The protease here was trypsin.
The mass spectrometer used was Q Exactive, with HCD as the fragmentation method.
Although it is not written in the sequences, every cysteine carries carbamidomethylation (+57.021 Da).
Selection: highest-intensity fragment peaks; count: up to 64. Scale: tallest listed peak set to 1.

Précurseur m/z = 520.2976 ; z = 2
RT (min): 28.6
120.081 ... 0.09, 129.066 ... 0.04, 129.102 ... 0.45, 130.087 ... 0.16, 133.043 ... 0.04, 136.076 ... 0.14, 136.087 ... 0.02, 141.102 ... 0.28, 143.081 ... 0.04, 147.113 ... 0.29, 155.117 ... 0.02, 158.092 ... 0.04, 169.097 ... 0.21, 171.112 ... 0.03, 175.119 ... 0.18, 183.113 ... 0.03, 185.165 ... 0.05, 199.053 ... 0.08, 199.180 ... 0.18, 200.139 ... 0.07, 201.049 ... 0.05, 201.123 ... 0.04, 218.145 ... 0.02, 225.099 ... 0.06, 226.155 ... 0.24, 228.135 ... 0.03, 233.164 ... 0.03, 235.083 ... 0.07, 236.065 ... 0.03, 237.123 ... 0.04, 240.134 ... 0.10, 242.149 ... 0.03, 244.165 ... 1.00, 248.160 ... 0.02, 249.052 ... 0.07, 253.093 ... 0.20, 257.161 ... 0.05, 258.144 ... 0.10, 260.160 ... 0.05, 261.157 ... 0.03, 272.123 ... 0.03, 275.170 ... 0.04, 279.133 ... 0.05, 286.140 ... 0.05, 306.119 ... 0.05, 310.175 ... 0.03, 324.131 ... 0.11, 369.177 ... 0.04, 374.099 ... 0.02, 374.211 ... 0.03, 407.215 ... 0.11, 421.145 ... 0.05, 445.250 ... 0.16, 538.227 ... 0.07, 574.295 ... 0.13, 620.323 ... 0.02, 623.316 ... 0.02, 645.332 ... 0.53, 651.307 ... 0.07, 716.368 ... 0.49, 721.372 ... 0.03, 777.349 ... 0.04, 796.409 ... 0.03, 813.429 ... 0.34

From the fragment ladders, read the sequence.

Given a precursor m/z of 520.2976 and a charge of 2+, the neutral mass equals 1038.581 Da.

y ladder as read from the C-terminus, with water plus a proton (19.018) as the base:
y1 175.119: +156.101 = R
y3 374.211: +199.092 = a gap that may be A + Q (this step gives no order)
y4 445.250: +71.039 = A
y5 574.295: +129.045 = E
y6 645.332: +71.037 = A
y7 716.368: +71.036 = A
y8 813.429: +97.061 = P
MH+ minus the last y ion: 226.16 = perhaps L/I + L/I

So far the sequence reads {226.16}PAAEA{199.092}R, with masses in place of the unread parts.

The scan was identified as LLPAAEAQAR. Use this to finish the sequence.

LL weighs 226.168, for the gap of 226.16.
QA weighs 199.096, for the gap of 199.092.
Its calculated mass is 1038.582 Da, and the precursor gives 1038.581.

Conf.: 99%
Assigned peaks:
| m/z | ion |
|---|---|
| 175.119 | y1+ |
| 374.211 | y3+ |
| 445.250 | y4+ |
| 574.295 | y5+ |
| 645.332 | y6+ |
| 716.368 | y7+ |
| 813.429 | y8+ |
| 407.215 | y8++ |
| 158.092 | y1-NH3+ |
| 199.180 | a2+ |
| 240.134 | int(PAA) |
| 272.123 | int(AAE) |
| 369.177 | int(PAAE) |